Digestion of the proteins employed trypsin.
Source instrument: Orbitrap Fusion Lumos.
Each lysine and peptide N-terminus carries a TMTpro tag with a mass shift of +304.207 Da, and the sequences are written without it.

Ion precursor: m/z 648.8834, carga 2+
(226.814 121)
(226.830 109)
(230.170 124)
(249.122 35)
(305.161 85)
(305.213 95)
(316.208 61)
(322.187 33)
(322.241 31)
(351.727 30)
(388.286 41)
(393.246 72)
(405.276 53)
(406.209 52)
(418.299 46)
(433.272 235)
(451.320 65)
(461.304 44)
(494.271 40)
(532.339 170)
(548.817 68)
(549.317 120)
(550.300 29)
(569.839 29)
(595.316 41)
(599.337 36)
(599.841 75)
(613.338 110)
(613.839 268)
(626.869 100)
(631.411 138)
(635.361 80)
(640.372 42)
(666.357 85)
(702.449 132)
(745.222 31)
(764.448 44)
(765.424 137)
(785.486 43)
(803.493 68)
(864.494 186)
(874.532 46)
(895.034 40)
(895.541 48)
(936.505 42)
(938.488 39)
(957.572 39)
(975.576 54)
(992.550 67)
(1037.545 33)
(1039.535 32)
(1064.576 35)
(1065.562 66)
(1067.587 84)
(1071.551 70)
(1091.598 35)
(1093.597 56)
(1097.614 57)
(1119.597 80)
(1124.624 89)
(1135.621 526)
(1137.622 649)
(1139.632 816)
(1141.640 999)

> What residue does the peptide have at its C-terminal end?
Arginine, written R.

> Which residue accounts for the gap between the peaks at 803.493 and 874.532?
A residue mass of 71.037, that of alanine (A), matches the observed gap of 71.039.

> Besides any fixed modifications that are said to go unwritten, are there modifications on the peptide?
No, none to report.

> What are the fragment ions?
y2 +FR = 322.19; y4 +AT = 494.27; y5 +T = 595.32; y6 +A = 666.36; y7 +V = 765.42; y8 +V = 864.49; b1 +Q = 433.27; b2 +V = 532.34; b3 +V = 631.41; b4 +A = 702.45; b5 +T = 803.49; b6 +A = 874.53; b7 +T = 975.58; y2-NH3 = 305.16; y3-NH3 = 406.21; b5-H2O = 785.49; b7-H2O = 957.57; a1 = 405.28; prec-NH3^2 = 640.37; whole tag = 305.21

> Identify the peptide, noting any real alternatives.
QVVATATFR
Conf.: 99%

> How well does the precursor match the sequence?
The calculated m/z equals 648.8834; accordingly, the error equals 0.0 ppm.